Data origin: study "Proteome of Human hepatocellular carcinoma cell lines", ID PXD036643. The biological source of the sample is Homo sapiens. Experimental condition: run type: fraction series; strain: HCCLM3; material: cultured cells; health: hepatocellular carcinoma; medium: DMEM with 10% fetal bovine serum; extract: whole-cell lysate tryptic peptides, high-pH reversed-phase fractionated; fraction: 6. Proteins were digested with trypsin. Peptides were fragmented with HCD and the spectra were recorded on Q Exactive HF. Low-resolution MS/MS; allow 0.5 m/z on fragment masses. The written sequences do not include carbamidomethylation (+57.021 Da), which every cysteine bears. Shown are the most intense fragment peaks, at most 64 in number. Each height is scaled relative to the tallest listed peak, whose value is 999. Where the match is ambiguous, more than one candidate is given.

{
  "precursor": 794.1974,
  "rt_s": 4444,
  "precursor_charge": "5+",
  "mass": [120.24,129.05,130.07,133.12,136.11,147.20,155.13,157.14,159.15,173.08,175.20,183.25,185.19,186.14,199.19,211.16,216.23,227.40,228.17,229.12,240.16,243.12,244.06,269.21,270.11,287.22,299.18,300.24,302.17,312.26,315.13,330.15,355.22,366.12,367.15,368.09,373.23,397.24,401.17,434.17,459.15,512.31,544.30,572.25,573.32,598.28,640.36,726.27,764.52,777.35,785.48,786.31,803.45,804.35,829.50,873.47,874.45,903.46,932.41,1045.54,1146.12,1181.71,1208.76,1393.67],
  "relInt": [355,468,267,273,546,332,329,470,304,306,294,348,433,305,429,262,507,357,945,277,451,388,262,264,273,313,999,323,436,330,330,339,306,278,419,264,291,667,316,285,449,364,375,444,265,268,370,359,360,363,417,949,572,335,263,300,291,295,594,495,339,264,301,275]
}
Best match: LNAICPGFVNTAILESIEKEENMGQYIEYKDHIK, 90%
Chemical formula: C176H276N44O56S2
Theoretical neutral mass: 3965.9543 Da
Precursor mass error: -0.9 ppm
Bonds covered: 14 of 33
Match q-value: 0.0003
From protein: 15-hydroxyprostaglandin dehydrogenase [NAD(+)] (HPGD, P15428)
Protein positions: 178-211
Organism: Homo sapiens
Observed mass: 3965.951 Da
Fragment ions: immonium F 120.24, y1-H2O 129.05, immonium Y 136.11, y1 147.20, y3²⁺ 199.19, b2-NH3 211.16, b2 228.17, b3 299.18, y3 397.24, y4 512.31, b5 572.25, y5 640.36, b7 726.27, y6 803.45, y6 isotope 804.35, b8 873.47, y7 932.41, y8 1045.54, y9 1208.76, y11 1393.67